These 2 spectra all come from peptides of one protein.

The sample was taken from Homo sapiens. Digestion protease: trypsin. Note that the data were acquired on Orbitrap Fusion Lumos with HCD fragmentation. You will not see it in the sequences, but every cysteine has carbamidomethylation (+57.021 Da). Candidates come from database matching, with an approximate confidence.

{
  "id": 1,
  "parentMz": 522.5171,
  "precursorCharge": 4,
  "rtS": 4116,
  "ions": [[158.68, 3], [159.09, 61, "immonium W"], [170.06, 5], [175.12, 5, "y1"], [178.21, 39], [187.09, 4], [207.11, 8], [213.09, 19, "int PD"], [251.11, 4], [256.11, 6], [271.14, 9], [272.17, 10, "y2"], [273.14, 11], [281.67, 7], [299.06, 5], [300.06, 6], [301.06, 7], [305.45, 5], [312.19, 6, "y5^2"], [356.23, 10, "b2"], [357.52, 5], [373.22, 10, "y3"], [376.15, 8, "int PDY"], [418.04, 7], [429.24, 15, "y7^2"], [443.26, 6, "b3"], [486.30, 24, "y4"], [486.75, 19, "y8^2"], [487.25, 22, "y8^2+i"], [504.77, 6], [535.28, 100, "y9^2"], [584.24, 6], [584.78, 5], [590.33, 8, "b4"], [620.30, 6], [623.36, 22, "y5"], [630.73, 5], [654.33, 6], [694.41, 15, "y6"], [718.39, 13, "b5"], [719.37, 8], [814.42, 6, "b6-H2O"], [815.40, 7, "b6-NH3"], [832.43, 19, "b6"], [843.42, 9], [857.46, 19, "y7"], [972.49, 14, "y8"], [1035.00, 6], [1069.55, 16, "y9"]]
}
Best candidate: LK(+114.04)SFQNWPDYAHLTPR (0.99)

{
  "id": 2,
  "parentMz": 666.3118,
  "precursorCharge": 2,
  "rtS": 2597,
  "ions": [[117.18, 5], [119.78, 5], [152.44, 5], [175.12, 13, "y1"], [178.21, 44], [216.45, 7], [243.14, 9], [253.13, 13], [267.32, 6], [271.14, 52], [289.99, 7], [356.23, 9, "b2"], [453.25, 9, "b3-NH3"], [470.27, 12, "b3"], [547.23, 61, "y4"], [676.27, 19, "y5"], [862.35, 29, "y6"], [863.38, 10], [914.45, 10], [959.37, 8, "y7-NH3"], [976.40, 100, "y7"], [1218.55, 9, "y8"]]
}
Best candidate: LK(+114.04)NWEPCDR (0.99)

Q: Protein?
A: E3 ubiquitin-protein ligase XIAP (XIAP, P98170).

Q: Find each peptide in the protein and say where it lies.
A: LKSFQNWPDYAHLTPR (167-182), LKNWEPCDR (207-215).

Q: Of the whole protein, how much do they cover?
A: The peptides include 25 of the 497 residues of the protein (5%).